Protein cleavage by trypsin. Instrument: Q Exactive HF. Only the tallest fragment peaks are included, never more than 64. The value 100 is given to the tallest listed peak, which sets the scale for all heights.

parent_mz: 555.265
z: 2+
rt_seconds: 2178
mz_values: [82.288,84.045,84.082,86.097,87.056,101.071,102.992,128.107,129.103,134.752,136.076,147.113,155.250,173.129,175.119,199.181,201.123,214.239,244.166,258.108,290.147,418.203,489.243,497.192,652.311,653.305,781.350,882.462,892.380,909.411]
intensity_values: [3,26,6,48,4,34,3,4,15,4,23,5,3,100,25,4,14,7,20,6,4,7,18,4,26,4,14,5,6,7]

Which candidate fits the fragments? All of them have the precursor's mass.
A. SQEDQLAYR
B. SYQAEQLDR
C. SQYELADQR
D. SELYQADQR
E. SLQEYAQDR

Chosen: E (SLQEYAQDR).

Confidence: 0.99
Annotated peaks:
| m/z | ion |
|---|---|
| 84.045 | immonium E-H2O |
| 86.097 | immonium L/I |
| 101.071 | immonium Q |
| 136.076 | immonium Y |
| 173.129 | a2 |
| 175.119 | y1 |
| 201.123 | b2 |
| 258.108 | int(QE) |
| 290.147 | y2 |
| 418.203 | y3 |
| 489.243 | y4 |
| 652.311 | y5 |
| 781.350 | y6 |
| 892.380 | y7-NH3 |
| 909.411 | y7 |